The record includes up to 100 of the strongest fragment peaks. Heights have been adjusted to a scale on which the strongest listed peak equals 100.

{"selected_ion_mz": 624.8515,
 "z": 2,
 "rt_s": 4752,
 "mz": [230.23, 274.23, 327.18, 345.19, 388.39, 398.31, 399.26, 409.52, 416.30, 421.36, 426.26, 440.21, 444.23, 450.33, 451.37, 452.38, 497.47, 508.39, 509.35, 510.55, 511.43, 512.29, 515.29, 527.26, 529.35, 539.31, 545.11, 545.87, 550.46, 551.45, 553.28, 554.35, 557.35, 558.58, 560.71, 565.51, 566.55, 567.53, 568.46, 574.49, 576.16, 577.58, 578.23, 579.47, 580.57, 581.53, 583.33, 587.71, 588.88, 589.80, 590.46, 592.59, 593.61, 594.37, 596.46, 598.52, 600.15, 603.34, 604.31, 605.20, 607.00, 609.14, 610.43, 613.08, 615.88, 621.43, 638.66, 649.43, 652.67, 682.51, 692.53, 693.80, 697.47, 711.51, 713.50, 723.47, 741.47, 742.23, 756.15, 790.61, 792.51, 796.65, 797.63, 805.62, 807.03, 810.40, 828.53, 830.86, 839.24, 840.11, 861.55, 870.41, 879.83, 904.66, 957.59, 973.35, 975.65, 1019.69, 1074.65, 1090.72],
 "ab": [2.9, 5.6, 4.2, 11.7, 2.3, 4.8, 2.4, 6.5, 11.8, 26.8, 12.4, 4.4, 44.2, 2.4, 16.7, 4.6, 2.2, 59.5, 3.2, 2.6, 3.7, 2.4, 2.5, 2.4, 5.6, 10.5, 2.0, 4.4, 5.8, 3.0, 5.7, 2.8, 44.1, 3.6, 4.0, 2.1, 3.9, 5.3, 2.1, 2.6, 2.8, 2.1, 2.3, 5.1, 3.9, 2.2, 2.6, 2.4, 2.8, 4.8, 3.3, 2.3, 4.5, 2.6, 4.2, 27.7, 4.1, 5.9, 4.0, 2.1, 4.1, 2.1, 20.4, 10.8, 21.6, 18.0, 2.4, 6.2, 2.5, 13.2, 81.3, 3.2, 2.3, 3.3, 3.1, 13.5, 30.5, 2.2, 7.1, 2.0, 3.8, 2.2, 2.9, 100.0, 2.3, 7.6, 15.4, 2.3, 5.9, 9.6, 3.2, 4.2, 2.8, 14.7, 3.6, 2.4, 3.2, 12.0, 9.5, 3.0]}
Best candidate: TGADVIALSFVR [99%]
Modified residues: none
Molecular formula: C56H93N15O17
Calculated monoisotopic mass: 1247.6874 Da
Matched intensity: 65%
Bond coverage: 10 of 11
Source protein: Pyruvate kinase (pyk, A0A5P2DN43)
Location: 182-193
Protein's organism: Streptomyces venezuelae
Neutral mass: 1247.688 Da
Peak labels: 274.23 -> y2, 421.36 -> y3, 508.39 -> y4, 621.43 -> y5, 692.53 -> y6, 805.62 -> y7, 904.66 -> y8, 1019.69 -> y9, 1090.72 -> y10, 230.23 -> b3, 345.19 -> b4, 444.23 -> b5, 557.35 -> b6, 741.47 -> b8, 828.53 -> b9, 975.65 -> b10, 1074.65 -> b11, 327.18 -> b4-H2O, 426.26 -> b5-H2O, 539.31 -> b6-H2O, 610.43 -> b7-H2O, 723.47 -> b8-H2O, 957.59 -> b10-H2O, 416.30 -> a5, 615.88 -> parent-H2O++, 509.35 -> y4 isotope

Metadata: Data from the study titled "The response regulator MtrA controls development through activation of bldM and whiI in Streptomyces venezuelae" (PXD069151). Sample organism: Streptomyces venezuelae. Sample details: strain: NRRL B-65442; material: mycelium from agar colonies; time: 5 days; mixed channels: wild type and mtrA deletion, each on MYM agar and R2YE agar; genome: NZ_CP018074.1. For digestion, trypsin was used. Note that the data were acquired on Orbitrap Eclipse with CID fragmentation. The fragment scans are low resolution (about ±0.5 m/z).